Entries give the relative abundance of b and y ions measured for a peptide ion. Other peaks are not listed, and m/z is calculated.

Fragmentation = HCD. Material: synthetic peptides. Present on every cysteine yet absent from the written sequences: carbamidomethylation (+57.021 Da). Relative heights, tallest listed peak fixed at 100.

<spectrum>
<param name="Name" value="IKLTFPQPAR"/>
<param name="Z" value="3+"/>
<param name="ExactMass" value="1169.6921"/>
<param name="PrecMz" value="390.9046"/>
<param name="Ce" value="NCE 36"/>
<mz_values>816.436 715.389 603.386 568.320 471.267 456.318 355.270 343.209 284.664 246.156 242.186 175.119 172.108</mz_values>
<intensity_values>3 2 5 18 9 2 2 100 4 11 8 49 5</intensity_values>
<ion>"y7" "y6" "b5" "y5" "y4" "b4" "b3" "y3" "y5++" "y2" "b2" "y1" "y3++"</ion>
</spectrum>

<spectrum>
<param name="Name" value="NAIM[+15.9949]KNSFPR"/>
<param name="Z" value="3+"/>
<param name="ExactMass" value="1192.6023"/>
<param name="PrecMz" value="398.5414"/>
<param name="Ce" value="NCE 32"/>
<mz_values>895.445 748.410 620.315 540.287 510.253 506.272 504.768 448.226 419.240 374.709 299.171 272.172 210.124 186.087 175.119 136.589</mz_values>
<intensity_values>7 46 71 5 4 64 17 34 20 11 4 100 1 17 26 3</intensity_values>
<ion>"y7" "y6" "y5" "y9++" "b9++" "y4" "y8++" "y7++" "y3" "y6++" "b3" "y2" "y3++" "b2" "y1" "y2++"</ion>
</spectrum>

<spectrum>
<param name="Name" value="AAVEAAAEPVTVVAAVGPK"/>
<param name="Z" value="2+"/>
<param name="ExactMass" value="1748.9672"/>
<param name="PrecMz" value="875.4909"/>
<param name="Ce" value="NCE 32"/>
<mz_values>1508.832 1379.789 1308.752 1237.715 1166.678 1037.635 940.583 841.514 740.466 713.346 641.398 584.304 542.330 519.321 513.267 471.293 442.230 400.255 371.193 301.187 244.166 242.150 147.113 143.081</mz_values>
<intensity_values>4 9 20 30 29 100 2 8 3 5 8 11 10 2 18 8 16 9 16 7 2 12 1 5</intensity_values>
<ion>"y16" "y15" "y14" "y13" "y12" "y11" "y10" "y9" "y8" "b8" "y7" "b7" "y6" "y11++" "b6" "y5" "b5" "y4" "b4" "y3" "y2" "b3" "y1" "b2"</ion>
</spectrum>

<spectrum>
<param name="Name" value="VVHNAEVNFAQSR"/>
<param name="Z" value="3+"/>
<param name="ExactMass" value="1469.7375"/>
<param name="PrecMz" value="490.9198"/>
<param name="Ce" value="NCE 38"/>
<mz_values>863.437 821.426 749.394 722.358 650.326 608.315 605.304 521.283 461.247 450.246 390.210 336.203 325.666 304.661 262.151 261.145 199.144 175.119</mz_values>
<intensity_values>9 3 12 33 63 55 3 38 100 21 76 37 6 1 25 2 2 31</intensity_values>
<ion>"b8" "y7" "b7" "y6" "b6" "y5" "b11++" "b5" "y4" "b4" "y3" "b3" "b6++" "y5++" "y2" "b5++" "b2" "y1"</ion>
</spectrum>

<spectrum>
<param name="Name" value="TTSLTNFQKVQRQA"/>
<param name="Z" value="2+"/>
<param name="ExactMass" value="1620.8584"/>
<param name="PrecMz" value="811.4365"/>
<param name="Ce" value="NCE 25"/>
<mz_values>1219.654 1120.600 1118.607 1004.564 857.495 766.913 760.913 729.437 710.389 702.883 666.873 610.331 601.342 559.807 504.266 502.273 374.215 290.135 203.103</mz_values>
<intensity_values>52 33 56 36 42 59 22 42 100 39 40 49 53 14 15 64 32 18 14</intensity_values>
<ion>"y10" "b10" "y9" "y8" "y7" "b13++" "y13++" "y6" "y12++" "b12++" "y11++" "y10++" "y5" "y9++" "b5" "y4" "y3" "b3" "b2"</ion>
</spectrum>